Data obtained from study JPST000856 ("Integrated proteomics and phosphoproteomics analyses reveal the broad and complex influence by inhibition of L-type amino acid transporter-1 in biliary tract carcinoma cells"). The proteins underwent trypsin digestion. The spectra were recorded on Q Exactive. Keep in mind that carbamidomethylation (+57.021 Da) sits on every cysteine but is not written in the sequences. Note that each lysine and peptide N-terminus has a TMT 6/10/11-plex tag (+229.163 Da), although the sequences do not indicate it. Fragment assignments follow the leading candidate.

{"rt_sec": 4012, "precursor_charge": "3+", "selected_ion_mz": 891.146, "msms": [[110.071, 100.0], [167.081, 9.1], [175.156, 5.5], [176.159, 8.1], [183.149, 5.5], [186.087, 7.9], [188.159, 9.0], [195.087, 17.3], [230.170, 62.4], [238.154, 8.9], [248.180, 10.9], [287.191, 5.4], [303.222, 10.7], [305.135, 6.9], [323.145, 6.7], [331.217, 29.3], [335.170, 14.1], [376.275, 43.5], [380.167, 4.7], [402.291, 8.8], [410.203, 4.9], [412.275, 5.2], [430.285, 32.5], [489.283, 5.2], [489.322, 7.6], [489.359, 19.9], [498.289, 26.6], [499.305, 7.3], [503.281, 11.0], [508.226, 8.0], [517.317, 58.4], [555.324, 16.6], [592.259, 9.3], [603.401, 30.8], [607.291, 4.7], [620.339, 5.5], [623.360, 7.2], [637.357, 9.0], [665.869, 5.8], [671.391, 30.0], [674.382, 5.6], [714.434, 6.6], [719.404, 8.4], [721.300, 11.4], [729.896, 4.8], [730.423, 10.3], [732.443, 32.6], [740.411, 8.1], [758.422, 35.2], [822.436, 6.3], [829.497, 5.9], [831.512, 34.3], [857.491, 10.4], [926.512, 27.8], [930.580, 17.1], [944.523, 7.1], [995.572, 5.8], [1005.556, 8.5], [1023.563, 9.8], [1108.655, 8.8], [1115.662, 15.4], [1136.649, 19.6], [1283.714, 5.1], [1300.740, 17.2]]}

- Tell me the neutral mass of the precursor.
  Neutral mass = 3 × (m/z − 1.00728) = 2670.416 Da.

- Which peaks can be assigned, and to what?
  376.28 = y(1) | 489.36 = y(2) | 603.40 = y(3) | 732.44 = y(4) | 831.51 = y(5) | 930.58 = y(6) | 1115.66 = y(8) | 1300.74 = y(10) | 719.40 = y(11)(2+) | 331.22 = b(1) | 430.29 = b(2) | 517.32 = b(3) | 671.39 = b(5) | 758.42 = b(6) | 857.49 = b(7) | 714.43 = y(4)-H2O | 1283.71 = y(10)-NH3 | 412.28 = b(2)-H2O | 499.31 = b(3)-H2O | 740.41 = b(6)-H2O | 926.51 = b(8)-H3PO4 | 1023.56 = b(9)-H3PO4 | 1136.65 = b(10)-H3PO4 | 637.36 = b(11)-H3PO4(2+) | 665.87 = b(12)-H3PO4(2+) | 729.90 = b(13)-H3PO4(2+) | 822.44 = b(15)-H3PO4(2+) | 303.22 = a(1) | 402.29 = a(2) | 489.32 = a(3) | 730.42 = a(6) | 829.50 = a(7) | 186.09 = GQ internal | 195.09 = HG internal | 323.15 = HGQ internal | 380.17 = HGQG internal | 110.07 = imm. H | 230.17 = whole tag

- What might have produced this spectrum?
  TVSPGSVS(+79.97)PIHGQGQVVENLK [99%]

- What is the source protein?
  Intersectin-2 (ITSN2, Q9NZM3), residues 882 to 902.

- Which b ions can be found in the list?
  b1, b2, b3, b5, b6 and b7.

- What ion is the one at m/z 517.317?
  m/z 517.317 is identified as b(3), representing the first 3 residues (TVS), charge 1+.